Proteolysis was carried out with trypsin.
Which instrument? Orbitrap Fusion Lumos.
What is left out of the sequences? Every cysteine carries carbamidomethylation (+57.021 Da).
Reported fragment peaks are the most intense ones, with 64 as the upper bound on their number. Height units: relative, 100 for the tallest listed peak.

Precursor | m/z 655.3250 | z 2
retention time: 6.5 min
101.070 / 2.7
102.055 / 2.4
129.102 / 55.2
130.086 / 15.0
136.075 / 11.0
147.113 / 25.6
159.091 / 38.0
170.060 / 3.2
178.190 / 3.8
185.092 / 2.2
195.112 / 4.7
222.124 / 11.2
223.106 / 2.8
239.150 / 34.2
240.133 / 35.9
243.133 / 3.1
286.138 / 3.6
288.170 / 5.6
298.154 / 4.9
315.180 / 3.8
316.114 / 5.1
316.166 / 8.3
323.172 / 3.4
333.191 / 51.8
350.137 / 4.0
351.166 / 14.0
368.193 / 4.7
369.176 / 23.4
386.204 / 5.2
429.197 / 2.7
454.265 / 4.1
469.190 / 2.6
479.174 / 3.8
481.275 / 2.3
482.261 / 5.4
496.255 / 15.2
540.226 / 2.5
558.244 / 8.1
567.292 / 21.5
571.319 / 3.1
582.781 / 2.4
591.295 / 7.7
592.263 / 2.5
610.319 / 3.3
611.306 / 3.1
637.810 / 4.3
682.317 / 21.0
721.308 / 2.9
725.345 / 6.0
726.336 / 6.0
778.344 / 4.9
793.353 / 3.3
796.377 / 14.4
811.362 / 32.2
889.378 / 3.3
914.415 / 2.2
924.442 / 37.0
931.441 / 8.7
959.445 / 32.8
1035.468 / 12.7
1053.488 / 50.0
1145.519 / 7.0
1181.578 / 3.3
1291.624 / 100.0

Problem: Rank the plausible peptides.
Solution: QKELEDAYWK
Posterior probability: 99%

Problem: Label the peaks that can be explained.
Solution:
a_1 101.070
Imm-E 102.055
y_1-H2O 129.102
y_1-NH3 130.086
Imm-Y 136.075
y_1 147.113
Imm-W 159.091
b_2-H2O 239.150
b_2-NH3 240.133
int EL 243.133
y_2-H2O 315.180
int EDA 316.114
y_2-NH3 316.166
y_2 333.191
b_3-H2O 368.193
b_3-NH3 369.176
b_3 386.204
int LEDA 429.197
int EDAY 479.174
b_4-H2O 481.275
b_4-NH3 482.261
y_3 496.255
y_4 567.292
y_9-NH3++ 582.781
y_9++ 591.295
b_5-H2O 610.319
b_5-NH3 611.306
y_5 682.317
b_6-H2O 725.345
b_6-NH3 726.336
y_6-H2O 793.353
b_7-H2O 796.377
y_6 811.362
y_7 924.442
b_8-H2O 959.445
y_8-H2O 1035.468
y_8 1053.488
b_9-H2O 1145.519
y_9 1181.578

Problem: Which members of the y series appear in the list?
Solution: y1, y2, y3, y4, y5, y6, y7, y8 and y9.

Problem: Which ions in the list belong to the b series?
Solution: b3.

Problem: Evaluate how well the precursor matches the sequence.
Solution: Compared with the calculated m/z (655.3248), the error amounts to +0.3 ppm.